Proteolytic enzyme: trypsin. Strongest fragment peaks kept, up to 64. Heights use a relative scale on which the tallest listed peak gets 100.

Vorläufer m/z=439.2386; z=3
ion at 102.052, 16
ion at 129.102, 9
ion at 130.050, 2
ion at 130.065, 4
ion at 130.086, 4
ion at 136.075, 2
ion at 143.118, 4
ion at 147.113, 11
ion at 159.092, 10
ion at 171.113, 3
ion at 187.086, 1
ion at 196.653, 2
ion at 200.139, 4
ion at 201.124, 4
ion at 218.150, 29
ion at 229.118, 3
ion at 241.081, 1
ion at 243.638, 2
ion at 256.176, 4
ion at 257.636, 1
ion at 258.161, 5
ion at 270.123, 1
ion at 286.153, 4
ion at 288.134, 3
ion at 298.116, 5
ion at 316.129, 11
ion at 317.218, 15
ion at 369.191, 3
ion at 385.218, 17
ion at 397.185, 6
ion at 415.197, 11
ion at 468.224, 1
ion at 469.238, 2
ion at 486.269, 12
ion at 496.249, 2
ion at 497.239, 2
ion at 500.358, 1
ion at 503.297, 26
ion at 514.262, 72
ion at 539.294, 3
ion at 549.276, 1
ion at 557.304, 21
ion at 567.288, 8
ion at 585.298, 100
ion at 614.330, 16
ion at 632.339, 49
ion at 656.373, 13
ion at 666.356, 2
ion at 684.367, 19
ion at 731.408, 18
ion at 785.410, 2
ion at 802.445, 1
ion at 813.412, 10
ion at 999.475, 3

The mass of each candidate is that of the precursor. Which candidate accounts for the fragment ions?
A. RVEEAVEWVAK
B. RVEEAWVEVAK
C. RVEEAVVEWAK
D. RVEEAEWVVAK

A
b and y ion matches: 14 for A, 11 for B, 11 for C and 11 for D.

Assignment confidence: almost certain
Peaks accounted for:
| m/z | ion |
|---|---|
| 147.113 | y(1) |
| 218.150 | y(2) |
| 317.218 | y(3) |
| 503.297 | y(4) |
| 632.339 | y(5) |
| 731.408 | y(6) |
| 802.445 | y(7) |
| 256.176 | b(2) |
| 385.218 | b(3) |
| 514.262 | b(4) |
| 257.636 | b(4)++ |
| 585.298 | b(5) |
| 684.367 | b(6) |
| 813.412 | b(7) |
| 129.102 | y(1)-H2O |
| 130.086 | y(1)-NH3 |
| 200.139 | y(2)-H2O |
| 201.124 | y(2)-NH3 |
| 486.269 | y(4)-NH3 |
| 243.638 | y(4)-NH3++ |
| 614.330 | y(5)-H2O |
| 496.249 | b(4)-H2O |
| 497.239 | b(4)-NH3 |
| 567.288 | b(5)-H2O |
| 666.356 | b(6)-H2O |
| 557.304 | a(5) |
| 656.373 | a(6) |
| 785.410 | a(7) |
| 143.118 | int AV-CO |
| 171.113 | int AV |
| 229.118 | int VE |
| 258.161 | int WV-CO |
| 286.153 | int WV |
| 288.134 | int EW-CO |
| 298.116 | int EW-H2O |
| 316.129 | int EW |
| 397.185 | int VEW-H2O |
| 415.197 | int VEW |
| 159.092 | imm. W |